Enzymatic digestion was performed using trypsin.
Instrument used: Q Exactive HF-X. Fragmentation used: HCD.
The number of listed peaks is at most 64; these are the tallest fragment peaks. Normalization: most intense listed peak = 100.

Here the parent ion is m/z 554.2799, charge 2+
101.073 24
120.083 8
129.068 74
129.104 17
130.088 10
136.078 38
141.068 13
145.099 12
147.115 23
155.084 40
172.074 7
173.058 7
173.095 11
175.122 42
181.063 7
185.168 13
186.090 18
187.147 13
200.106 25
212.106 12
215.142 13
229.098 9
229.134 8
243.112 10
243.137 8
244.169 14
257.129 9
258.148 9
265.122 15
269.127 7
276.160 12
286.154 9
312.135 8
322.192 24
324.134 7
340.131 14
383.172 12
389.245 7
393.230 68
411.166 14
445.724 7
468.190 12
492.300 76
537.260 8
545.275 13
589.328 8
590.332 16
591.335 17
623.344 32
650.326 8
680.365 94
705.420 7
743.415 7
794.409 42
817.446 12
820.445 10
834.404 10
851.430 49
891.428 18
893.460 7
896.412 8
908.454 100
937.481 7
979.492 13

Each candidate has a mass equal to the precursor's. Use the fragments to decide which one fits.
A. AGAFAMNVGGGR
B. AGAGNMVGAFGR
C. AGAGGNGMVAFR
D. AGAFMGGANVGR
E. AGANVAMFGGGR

Choice C (AGAGGNGMVAFR).

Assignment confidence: 99%
Annotation: 101.073 (a2); 120.083 (imm F); 129.068 (b2); 172.074 (internal-GN); 175.122 (y1); 186.090 (internal-GAG); 200.106 (b3); 229.098 (internal-GGN); 229.134 (a4); 243.112 (internal-GAGG); 257.129 (b4); 322.192 (y2); 393.230 (y3); 411.166 (b6-NH3); 468.190 (b7-NH3); 492.300 (y4); 545.275 (prec-H2O^2+); 623.344 (y5); 680.365 (y6); 794.409 (y7); 834.404 (y8-NH3); 851.430 (y8); 891.428 (y9-NH3); 908.454 (y9); 979.492 (y10)